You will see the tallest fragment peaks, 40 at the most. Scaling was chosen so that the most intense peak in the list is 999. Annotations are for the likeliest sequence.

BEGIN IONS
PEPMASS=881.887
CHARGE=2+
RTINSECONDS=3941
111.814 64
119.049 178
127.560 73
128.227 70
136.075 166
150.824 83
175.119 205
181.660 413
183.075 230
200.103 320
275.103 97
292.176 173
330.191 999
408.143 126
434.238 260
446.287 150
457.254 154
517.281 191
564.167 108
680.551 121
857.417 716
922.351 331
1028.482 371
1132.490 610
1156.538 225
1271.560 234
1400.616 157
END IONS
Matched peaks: {"175.12": "y1 +R", "434.24": "y4 +STA", "857.42": "y7 +PYY", "1028.48": "y9 +GN", "1156.54": "y10 +Q", "1271.56": "y11 +D", "1400.62": "y12 +E", "200.10": "b2 +AQ", "183.08": "b2-NH3", "408.14": "int YED", "136.08": "imm. Y"}
Best match: AQYEDQGNPYYSTAR, 99%
Modified residues: none; Chemical formula: C76H107N21O28; Theoretical neutral mass: 1761.7594 Da; Intensity explained: 44%; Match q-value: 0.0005; Residues the ladder does not order: A1-Q2, G7-N8, P9-Y11, S12-A14

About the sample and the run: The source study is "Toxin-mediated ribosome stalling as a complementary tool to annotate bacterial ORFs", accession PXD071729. Taxonomy: Mycobacterium tuberculosis H37Rv. The proteins were cleaved with trypsin. The mass spectrometer was Orbitrap Eclipse.